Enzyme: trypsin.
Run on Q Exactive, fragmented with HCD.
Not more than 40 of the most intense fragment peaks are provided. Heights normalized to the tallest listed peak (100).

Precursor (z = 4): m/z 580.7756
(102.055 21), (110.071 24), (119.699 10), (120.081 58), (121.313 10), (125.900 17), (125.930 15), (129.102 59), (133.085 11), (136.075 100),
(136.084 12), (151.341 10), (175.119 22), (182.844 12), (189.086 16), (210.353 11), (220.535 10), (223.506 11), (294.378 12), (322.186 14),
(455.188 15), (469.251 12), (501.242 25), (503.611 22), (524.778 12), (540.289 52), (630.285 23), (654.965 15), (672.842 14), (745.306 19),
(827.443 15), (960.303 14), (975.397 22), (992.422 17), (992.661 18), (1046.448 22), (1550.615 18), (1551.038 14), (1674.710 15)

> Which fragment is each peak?
  175.119 y1+ +R
  501.242 y3+ +YY
  630.285 y4+ +E
  745.306 y5+ +D
  975.397 y7+ +TE
  1046.448 y8+ +A
  322.186 b3+ +ALH
  469.251 b4+ +F
  540.289 b5+ +A
  102.055 imm(E)
  110.071 imm(H)
  120.081 imm(F)
  136.075 imm(Y)

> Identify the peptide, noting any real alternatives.
ALHFAISEYNKATEDEYYR (confidence 99%)

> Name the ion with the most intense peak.
The peak at m/z 136.075 belongs to imm(Y), i.e. the immonium ion of tyrosine.

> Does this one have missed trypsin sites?
After K11; 1 in total.